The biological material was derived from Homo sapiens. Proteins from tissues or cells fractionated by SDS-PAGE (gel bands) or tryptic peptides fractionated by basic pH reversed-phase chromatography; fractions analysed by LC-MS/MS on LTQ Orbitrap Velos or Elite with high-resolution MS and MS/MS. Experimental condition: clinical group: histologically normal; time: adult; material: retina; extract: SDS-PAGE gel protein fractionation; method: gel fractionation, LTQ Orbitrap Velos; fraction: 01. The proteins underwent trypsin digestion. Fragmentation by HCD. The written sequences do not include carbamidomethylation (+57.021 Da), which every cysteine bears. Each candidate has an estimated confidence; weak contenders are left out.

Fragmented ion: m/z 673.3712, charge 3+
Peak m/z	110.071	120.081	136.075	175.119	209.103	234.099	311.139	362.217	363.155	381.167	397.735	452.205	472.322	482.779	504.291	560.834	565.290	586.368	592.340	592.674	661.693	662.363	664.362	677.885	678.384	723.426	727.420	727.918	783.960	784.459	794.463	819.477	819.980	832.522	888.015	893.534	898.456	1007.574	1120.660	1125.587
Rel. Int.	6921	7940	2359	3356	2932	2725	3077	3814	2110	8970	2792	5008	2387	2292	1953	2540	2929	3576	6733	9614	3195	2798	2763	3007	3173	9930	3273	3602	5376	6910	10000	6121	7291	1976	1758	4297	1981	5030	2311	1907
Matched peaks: [(175.119, "y(1) +R"), (472.322, "y(4) +AIL"), (586.368, "y(5) +N"), (723.426, "y(6) +H"), (362.217, "y(6)^2"), (794.463, "y(7) +A"), (397.735, "y(7)^2"), (893.534, "y(8) +V"), (1007.574, "y(9) +N"), (504.291, "y(9)^2"), (1120.660, "y(10) +L"), (560.834, "y(10)^2"), (677.885, "y(12)^2 +SF"), (727.420, "y(13)^2 +V"), (783.960, "y(14)^2 +L"), (819.477, "y(15)^2 +A"), (888.015, "y(16)^2 +H"), (592.340, "y(16)^3"), (381.167, "b(3) +GWH"), (452.205, "b(4) +A"), (565.290, "b(5) +L"), (664.362, "b(6) +V"), (898.456, "b(8) +SF"), (1125.587, "b(10) +LN"), (363.155, "b(3)-18"), (209.103, "int(HA)"), (110.071, "immonium H"), (120.081, "immonium F"), (592.674, "y(16)^3 isotope"), (678.384, "y(12)^2 isotope"), (727.918, "y(13)^2 isotope"), (784.459, "y(14)^2 isotope"), (819.980, "y(15)^2 isotope")]
Hits:
1. GWHALVSFLNVAHNAILR [99%]
Mods: none
Precursor mass error: -4.6 ppm
Organism: Homo sapiens
Order not shown by the fragments: G1-W2, S7-F8, A15-L17